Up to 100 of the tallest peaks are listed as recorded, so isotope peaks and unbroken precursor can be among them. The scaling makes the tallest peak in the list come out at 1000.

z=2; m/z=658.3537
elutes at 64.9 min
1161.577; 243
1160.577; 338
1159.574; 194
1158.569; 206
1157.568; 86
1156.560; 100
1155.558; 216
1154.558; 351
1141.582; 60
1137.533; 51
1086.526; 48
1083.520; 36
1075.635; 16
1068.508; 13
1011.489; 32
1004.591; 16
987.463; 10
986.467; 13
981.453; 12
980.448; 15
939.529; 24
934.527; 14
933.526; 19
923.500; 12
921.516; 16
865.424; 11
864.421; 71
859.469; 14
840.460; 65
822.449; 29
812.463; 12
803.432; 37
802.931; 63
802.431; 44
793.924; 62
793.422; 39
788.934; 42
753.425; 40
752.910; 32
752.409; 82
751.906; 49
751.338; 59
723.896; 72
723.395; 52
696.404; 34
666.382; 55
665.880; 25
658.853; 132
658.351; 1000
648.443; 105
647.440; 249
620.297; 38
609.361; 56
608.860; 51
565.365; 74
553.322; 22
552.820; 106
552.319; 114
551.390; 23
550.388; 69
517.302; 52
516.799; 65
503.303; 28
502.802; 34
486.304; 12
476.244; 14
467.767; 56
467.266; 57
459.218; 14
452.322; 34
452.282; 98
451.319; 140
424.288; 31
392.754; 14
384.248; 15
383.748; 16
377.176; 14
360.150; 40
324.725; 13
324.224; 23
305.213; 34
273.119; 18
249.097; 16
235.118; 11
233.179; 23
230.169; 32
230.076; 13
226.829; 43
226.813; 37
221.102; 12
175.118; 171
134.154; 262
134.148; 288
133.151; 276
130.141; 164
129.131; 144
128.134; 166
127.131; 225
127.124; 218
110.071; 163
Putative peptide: (+304.21)-FIMGSVSDR
Estimated confidence: 99%
Other possibilities: none in contention
Modifications: a TMTpro tag on the N-terminus
Formula: C51[13C]7H95N13[15N]2O17S
Monoisotopic mass: 1314.6927 Da
Precursor error: +0.1 ppm
Cleavages seen: 7 of 8
Measured neutral mass: 1314.693 Da
Assignments:
127.124,reporter
127.131,reporter
128.134,reporter
129.131,reporter
130.141,reporter
133.151,reporter
134.148,reporter
134.154,reporter
175.118,y1
273.119,y2-NH3
305.213,tag ion
360.150,y3-NH3
377.176,y3
424.288,a1
452.282,b1
459.218,y4-NH3
476.244,y4
565.365,b2
620.297,y6
658.351,precursor++
658.853,precursor++ 13C
696.404,b3
751.338,y7
753.425,b4
812.463,a5
822.449,b5-H2O
840.460,b5
864.421,y8
865.424,y8 13C
921.516,b6-H2O
939.529,b6
1141.582,b8

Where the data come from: Proteins were cut into peptides with trypsin. Instrument = Orbitrap Fusion Lumos.